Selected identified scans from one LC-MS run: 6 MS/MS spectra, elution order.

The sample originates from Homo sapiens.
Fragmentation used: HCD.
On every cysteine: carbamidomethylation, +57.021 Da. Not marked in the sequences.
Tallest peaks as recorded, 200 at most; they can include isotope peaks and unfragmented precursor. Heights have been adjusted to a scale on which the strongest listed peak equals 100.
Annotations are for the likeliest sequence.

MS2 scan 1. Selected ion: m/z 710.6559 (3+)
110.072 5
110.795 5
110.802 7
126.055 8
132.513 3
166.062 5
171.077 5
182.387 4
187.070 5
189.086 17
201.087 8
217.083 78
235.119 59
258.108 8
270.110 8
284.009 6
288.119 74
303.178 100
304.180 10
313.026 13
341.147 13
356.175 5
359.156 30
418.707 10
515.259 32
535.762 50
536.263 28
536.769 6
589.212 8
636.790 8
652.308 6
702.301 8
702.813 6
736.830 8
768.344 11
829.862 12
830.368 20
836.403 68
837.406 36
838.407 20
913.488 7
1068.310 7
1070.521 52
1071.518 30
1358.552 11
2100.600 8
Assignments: 303.178 y2 | 217.083 b2 | 288.119 b3 | 836.403 y7 | 235.119 PH internal | 1070.521 y9 | 535.762 y9^2 | 837.406 y7 M+1 | 515.259 y4 | 359.156 b4 | 1071.518 y9 M+1 | 536.263 y9^2 M+1 | 830.368 y15^2 M+1 | 838.407 y7 M+2 | 189.086 a2 | 341.147 b4-18 | 829.862 y15^2 | 418.707 y7^2 | 304.180 y2 M+1 | 270.110 b3-18 | 201.087 EA internal | 636.790 y11^2 | 736.830 y13^2 | 258.108 GEA internal | 536.769 y9^2 M+2 | 110.072 immonium H | 187.070 GE internal
Top candidate: SEAALGEAESDPHPSHPDQR
Match confidence: confident, 99%
Modifications: none
Monoisotopic mass: 2128.9410 Da
Backbone bonds with an ion: 10 of 19
Order taken from the database: S1-E2, G6-E7, A8-E9, S10-D11, P12-H13, P14-H16, P17-D18, Q19-R20

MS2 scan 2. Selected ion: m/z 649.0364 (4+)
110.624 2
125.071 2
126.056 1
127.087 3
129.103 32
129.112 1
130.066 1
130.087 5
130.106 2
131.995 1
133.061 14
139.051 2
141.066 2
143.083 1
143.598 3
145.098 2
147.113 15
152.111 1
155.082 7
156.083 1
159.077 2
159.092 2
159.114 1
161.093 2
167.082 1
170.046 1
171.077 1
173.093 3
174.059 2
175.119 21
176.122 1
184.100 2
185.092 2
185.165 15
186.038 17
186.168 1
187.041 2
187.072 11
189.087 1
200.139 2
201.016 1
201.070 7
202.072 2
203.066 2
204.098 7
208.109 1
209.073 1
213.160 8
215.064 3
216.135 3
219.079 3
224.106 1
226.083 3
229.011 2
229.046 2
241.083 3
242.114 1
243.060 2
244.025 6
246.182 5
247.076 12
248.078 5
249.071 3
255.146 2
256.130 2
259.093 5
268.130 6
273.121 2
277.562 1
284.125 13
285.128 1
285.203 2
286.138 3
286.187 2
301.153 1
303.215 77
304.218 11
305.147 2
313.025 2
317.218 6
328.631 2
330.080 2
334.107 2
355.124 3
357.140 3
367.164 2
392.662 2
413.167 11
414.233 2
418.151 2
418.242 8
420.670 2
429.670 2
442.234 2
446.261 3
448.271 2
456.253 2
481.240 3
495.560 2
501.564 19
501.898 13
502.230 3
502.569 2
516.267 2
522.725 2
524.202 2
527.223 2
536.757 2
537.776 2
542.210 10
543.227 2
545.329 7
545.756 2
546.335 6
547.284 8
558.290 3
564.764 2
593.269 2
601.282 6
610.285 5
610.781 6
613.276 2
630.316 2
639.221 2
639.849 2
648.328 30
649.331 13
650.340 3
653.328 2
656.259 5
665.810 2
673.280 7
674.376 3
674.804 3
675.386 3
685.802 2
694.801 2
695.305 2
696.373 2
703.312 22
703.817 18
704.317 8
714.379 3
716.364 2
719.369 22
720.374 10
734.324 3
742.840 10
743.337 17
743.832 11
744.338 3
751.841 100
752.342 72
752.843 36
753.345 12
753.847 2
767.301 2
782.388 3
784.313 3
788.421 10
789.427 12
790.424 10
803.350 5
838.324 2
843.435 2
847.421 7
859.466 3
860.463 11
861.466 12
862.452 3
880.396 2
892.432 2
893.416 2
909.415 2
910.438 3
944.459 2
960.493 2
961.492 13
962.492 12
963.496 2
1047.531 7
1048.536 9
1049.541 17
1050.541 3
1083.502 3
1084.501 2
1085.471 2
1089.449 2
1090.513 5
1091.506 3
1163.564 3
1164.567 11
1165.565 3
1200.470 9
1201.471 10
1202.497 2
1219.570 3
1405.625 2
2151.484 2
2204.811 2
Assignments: 751.841 b14^2 | 303.215 y2 | 752.342 b14^2 M+1 | 752.843 b14^2 M+2 | 719.369 y6 | 703.312 y12^2 | 175.119 y1 | 501.564 y13^3 | 703.817 y12^2 M+1 | 284.125 PGE internal | 501.898 y13^3 M+1 | 753.345 b14^2 M+3 | 413.167 PGEE internal | 304.218 y2 M+1 | 187.072 GE internal | 720.374 y6 M+1 | 542.210 PGEEE internal | 418.242 y3 | 547.284 y4 | 704.317 y12^2 M+2 | 155.082 PG internal | 847.421 y7 | 610.781 y10^2 M+1 | 601.282 y10-18^2 | 268.130 PST-18 internal | 610.285 y10^2 | 656.259 PGEEEN internal | 259.093 EE internal | 674.804 y11^2 | 558.290 b6 | 241.083 EE-18 internal | 143.598 y2-17^2 | 216.135 SK internal | 286.138 PST internal | 502.230 y13^3 M+2 | 481.240 y8^2 | 173.093 AT internal | 127.087 PG-28 internal | 255.146 b3-18 | 1405.625 y12 | 843.435 b8 | 414.233 KPST internal | 694.801 y12-17^2 | 161.093 ST-28 internal | 286.187 y2-17 | 145.098 AT-28 internal | 256.130 b3-17 | 695.305 y12-17^2 M+1 | 630.316 y5-18 | 159.077 GE-28 internal | 185.092 PS internal | 159.092 immonium W | 545.756 b10^2 | 502.569 y13^3 M+3 | 285.203 y2-18 | 189.087 ST internal | 167.082 PS-18 internal | 285.128 PGE internal M+1 | 301.153 QAT internal | 171.077 ST-18 internal | 152.111 y2^2 | 176.122 y1 M+1
Top candidate: GSKPSTWVSCPGEEENQATEDKR with an M+1 precursor
Match confidence: fairly confident, 90%
Modifications: only the fixed ones
Monoisotopic mass: 2591.1558 Da
Backbone bonds with an ion: 14 of 22
Order taken from the database: G1-T6, W7-V8, S9-C10, A18-T19

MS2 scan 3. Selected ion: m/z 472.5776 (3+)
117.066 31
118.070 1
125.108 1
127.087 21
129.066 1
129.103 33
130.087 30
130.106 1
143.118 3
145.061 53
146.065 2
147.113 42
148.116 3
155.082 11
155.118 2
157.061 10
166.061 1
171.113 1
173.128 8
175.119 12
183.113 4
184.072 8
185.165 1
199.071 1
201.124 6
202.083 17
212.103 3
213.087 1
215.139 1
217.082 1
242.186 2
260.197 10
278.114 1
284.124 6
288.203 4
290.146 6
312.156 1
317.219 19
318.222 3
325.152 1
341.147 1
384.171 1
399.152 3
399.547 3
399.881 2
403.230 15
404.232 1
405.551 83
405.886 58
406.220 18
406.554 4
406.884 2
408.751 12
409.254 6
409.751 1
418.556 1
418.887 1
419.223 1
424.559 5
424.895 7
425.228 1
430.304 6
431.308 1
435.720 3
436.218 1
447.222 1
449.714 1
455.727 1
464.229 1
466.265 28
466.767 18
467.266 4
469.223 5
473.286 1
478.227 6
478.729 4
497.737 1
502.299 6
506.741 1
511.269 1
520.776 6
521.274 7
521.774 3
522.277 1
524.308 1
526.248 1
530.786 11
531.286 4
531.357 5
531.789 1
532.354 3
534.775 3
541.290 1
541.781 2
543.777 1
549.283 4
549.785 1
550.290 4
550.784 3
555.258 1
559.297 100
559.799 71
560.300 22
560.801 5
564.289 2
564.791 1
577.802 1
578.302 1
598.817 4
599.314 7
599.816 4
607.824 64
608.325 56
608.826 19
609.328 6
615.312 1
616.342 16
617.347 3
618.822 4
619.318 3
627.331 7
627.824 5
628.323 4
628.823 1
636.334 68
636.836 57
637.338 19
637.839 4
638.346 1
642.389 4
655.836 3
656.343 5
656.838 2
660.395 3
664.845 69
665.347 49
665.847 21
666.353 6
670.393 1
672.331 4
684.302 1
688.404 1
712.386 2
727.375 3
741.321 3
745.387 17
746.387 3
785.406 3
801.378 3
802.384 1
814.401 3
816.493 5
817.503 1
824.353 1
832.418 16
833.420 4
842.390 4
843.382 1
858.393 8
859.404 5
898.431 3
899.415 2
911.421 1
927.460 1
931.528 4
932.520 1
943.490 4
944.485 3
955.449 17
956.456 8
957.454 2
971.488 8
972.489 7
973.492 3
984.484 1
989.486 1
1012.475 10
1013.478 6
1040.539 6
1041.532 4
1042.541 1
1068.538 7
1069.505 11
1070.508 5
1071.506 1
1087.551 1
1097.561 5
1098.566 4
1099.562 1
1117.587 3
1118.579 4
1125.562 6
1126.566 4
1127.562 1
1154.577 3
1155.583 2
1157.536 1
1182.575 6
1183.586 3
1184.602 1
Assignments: 559.297 y10^2 | 405.551 y11^3 | 559.799 y10^2 M+1 | 664.845 y13^2 | 636.334 y12^2 | 607.824 y11^2 | 405.886 y11^3 M+1 | 636.836 y12^2 M+1 | 608.325 y11^2 M+1 | 145.061 b2 | 665.347 y13^2 M+1 | 147.113 y1 | 129.103 y1-18 | 117.066 a2 | 130.087 y1-17 | 466.265 y8^2 | 560.300 y10^2 M+2 | 127.087 GP-28 internal | 665.847 y13^2 M+2 | 608.826 y11^2 M+2 | 637.338 y12^2 M+2 | 317.219 y3 | 406.220 y11^3 M+2 | 466.767 y8^2 M+1 | 202.083 b3 | 408.751 y7^2 | 530.786 y9^2 | 155.082 GP internal | 260.197 y2 | 184.072 b3-18 | 627.331 y12-18^2 | 599.314 y11-17^2 | 424.895 y12^3 M+1 | 430.304 y4 | 409.254 y7^2 M+1 | 609.328 y11^2 M+3 | 284.124 PGE internal | 666.353 y13^2 M+3 | 424.559 y12^3 | 627.824 y12-17^2 | 560.801 y10^2 M+3 | 816.493 y7 | 628.323 y12-17^2 M+1 | 637.839 y12^2 M+3 | 599.816 y11-17^2 M+1 | 598.817 y11-18^2 | 467.266 y8^2 M+2 | 931.528 y8 | 531.286 y9^2 M+1 | 642.389 y6-18 | 406.554 y11^3 M+3 | 318.222 y3 M+1 | 148.116 y1 M+1 | 550.784 y10-17^2 | 660.395 y6 | 399.152 PGED internal | 212.103 GGP internal | 1117.587 y10 | 655.836 y13-18^2 | 143.118 LG-28 internal | 242.186 y2-18 | 146.065 b2 M+1 | 130.106 y1-18 M+1 | 817.503 y7 M+1 | 531.789 y9^2 M+2 | 341.147 GPGE internal | 425.228 y12^3 M+2 | 171.113 LG internal | 628.823 y12-17^2 M+2 | 431.308 y4 M+1 | 118.070 a2 M+1 | 215.139 TL internal
Top candidate: SGGPGEDRETLGLK
Match confidence: confident, 99%
Modifications: none
Monoisotopic mass: 1414.7052 Da
Backbone bonds with an ion: 12 of 13
Order taken from the database: E9-T10

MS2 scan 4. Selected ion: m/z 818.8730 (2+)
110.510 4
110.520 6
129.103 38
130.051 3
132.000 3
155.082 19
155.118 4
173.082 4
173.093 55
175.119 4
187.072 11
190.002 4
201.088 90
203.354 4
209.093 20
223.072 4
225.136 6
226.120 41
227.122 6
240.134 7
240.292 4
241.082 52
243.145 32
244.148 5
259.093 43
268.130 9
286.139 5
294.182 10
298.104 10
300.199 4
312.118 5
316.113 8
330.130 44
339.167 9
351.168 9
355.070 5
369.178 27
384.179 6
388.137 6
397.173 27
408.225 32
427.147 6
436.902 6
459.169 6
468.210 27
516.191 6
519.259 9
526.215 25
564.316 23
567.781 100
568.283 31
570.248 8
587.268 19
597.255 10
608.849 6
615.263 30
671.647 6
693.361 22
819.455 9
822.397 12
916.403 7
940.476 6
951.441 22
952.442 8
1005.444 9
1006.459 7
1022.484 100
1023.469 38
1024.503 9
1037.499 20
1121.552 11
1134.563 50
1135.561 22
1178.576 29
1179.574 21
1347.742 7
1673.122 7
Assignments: 1022.484 y9 | 201.088 b2 | 173.093 a2 | 330.130 b3 | 408.225 y3 | 615.263 b6 | 1178.576 y11 | 564.316 y5 | 951.441 y8 | 693.361 y6 | 1179.574 y11 M+1 | 587.268 a6 | 822.397 y7 | 1121.552 y10 | 298.104 EEG-18 internal | 294.182 y2 | 597.255 b6-18 | 268.130 EGV-18 internal | 1005.444 y9-17 | 316.113 EEG internal | 952.442 y8 M+1 | 516.191 b5 | 459.169 b4 | 388.137 EEE internal | 286.139 EGV internal | 312.118 b3-18
Top candidate: AEEEGVAEEEGVNKF
Match confidence: confident, 99%
Modifications: none
Monoisotopic mass: 1635.7264 Da
Backbone bonds with an ion: 11 of 14
Order taken from the database: A1-E2, G11-V12, K14-F15

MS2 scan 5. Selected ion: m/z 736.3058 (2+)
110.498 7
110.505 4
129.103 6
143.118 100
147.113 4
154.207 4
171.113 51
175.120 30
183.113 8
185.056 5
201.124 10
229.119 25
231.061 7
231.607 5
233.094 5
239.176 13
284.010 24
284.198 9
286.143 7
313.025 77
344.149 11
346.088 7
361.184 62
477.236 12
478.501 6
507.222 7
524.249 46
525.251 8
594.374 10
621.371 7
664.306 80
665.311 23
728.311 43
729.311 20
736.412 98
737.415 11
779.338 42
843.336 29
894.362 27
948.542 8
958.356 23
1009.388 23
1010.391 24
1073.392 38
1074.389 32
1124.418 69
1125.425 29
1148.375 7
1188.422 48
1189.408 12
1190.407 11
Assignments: 143.118 a2 | 664.306 y6-64 | 1124.418 y10-64 | 361.184 y3 | 171.113 b2 | 1188.422 y10 | 524.249 y4 | 728.311 y6 | 779.338 y7-64 | 1073.392 y9 | 1074.389 y9 M+1 | 175.120 y1 | 843.336 y7 | 1125.425 y10-64 M+1 | 894.362 y8-64 | 229.119 LD internal | 1010.391 y9-64 M+1 | 1009.388 y9-64 | 958.356 y8 | 665.311 y6-64 M+1 | 729.311 y6 M+1 | 344.149 LDD internal | 201.124 LD-28 internal | 284.198 b3 | 525.251 y4 M+1 | 507.222 y4-17 | 231.061 DD internal | 346.088 DDD internal
Top candidate: GLLDDDDGM(+15.99)YGER
Match confidence: confident, 99%
Modifications: oxidation on M9
Monoisotopic mass: 1470.5933 Da
Backbone bonds with an ion: 9 of 12
Order taken from the database: G1-L2, G8-M9, G11-E12

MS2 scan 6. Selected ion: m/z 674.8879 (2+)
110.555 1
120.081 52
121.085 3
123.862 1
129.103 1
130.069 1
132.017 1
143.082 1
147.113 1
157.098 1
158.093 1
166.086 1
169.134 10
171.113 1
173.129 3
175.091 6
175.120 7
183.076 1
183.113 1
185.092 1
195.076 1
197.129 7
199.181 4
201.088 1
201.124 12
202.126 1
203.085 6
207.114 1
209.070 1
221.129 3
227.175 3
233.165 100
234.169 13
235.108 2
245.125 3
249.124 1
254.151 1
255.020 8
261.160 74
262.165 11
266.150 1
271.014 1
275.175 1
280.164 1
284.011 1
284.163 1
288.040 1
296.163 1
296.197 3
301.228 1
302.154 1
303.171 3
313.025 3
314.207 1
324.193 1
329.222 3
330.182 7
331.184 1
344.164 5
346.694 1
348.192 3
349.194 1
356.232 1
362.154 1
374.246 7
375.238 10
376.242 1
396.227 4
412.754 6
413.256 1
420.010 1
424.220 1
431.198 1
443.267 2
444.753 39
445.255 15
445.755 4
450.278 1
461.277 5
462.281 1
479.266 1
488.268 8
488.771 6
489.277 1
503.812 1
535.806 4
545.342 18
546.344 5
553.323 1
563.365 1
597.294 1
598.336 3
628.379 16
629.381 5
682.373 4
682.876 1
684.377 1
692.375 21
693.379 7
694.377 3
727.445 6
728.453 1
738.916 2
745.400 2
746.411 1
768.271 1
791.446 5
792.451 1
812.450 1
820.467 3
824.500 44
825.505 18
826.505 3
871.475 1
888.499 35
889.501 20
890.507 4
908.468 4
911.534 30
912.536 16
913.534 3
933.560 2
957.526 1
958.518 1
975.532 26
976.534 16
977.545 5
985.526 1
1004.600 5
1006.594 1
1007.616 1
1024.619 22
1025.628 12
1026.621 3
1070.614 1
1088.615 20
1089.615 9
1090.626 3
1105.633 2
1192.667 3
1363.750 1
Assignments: 233.165 a2 | 261.160 b2 | 120.081 immonium F | 824.500 y8-64 | 444.753 y8^2 | 888.499 y8 | 911.534 y9-64 | 975.532 y9 | 1024.619 y10-64 | 692.375 y6 | 1088.615 y10 | 889.501 y8 M+1 | 825.505 y8-64 M+1 | 545.342 y5 | 912.536 y9-64 M+1 | 628.379 y6-64 | 976.534 y9 M+1 | 445.255 y8^2 M+1 | 234.169 a2 M+1 | 1025.628 y10-64 M+1 | 201.124 LS internal | 262.165 b2 M+1 | 375.238 y3 | 169.134 PV-28 internal | 1089.615 y10 M+1 | 488.268 y9^2 | 175.120 y1 | 693.379 y6 M+1 | 374.246 b3 | 197.129 PV internal | 727.445 y7-64 | 488.771 y9^2 M+1 | 412.754 y8-64^2 | 546.344 y5 M+1 | 977.545 y9 M+2 | 791.446 y7 | 629.381 y6-64 M+1 | 344.164 PVM(+15.99) internal | 461.277 b4 | 445.755 y8^2 M+2 | 890.507 y8 M+2 | 535.806 y10-18^2 | 396.227 y7^2 | 199.181 LL-28 internal | 227.175 LL internal | 245.125 y2-17 | 913.534 y9-64 M+2 | 121.085 immonium F M+1 | 826.505 y8-64 M+2 | 173.129 LS-28 internal | 1090.626 y10 M+2 | 694.377 y6 M+2 | 296.197 LLS-18 internal | 443.267 b4-18 | 314.207 LLS internal | 266.150 SPV-18 internal | 413.256 y8-64^2 M+1 | 157.098 SP-28 internal | 957.526 y9-18 | 792.451 y7 M+1 | 284.163 SPV internal | 1070.614 y10-18 | 376.242 y3 M+1 | 462.281 b4 M+1 | 871.475 y8-17 | 479.266 y9-18^2 | 356.232 b3-18 | 728.453 y7-64 M+1 | 489.277 y9^2 M+2 | 431.198 SPVM(+15.99) internal | 185.092 SP internal | 158.093 y1-17 | 346.694 y6^2 | 183.113 LS-18 internal | 171.113 GL internal | 202.126 LS internal M+1
Top candidate: FLLSPVM(+15.99)GLLSR
Match confidence: confident, 99%
Modifications: oxidation on M7
Monoisotopic mass: 1347.7584 Da
Backbone bonds with an ion: 8 of 11
Order taken from the database: F1-L2, G8-L9, L10-S11